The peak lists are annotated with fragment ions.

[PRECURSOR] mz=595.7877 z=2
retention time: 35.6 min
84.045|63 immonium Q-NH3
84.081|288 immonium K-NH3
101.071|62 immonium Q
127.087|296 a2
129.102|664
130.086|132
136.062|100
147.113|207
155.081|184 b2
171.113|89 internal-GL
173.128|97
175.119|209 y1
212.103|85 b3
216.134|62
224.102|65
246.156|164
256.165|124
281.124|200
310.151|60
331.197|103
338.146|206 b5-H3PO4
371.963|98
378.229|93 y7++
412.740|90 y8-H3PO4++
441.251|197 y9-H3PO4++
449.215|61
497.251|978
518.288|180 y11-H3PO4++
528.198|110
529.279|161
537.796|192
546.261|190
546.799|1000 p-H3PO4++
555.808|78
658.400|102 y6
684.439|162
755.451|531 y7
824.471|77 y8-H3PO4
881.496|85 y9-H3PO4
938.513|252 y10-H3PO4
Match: GPGGS[Phospho]PGGLQKR
Confidence: 0.99
Modified residues: phosphorylation on S5
Chemical formula: C46H80N17O18P
Monoisotopic mass: 1189.5605 Da
Error: +0.3 ppm
Share of listed intensity explained: 50%

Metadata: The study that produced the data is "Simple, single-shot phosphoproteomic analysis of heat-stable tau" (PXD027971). Species listed for the study: Macaca mulatta and Rattus norvegicus. Experimental condition: material: dorsolateral prefrontal cortex; time: 25.3 years of age; age group: aged; extract: heat-stable fraction, TiO2 phosphopeptide enrichment. Proteolysis: trypsin. Spectra were acquired on Q Exactive.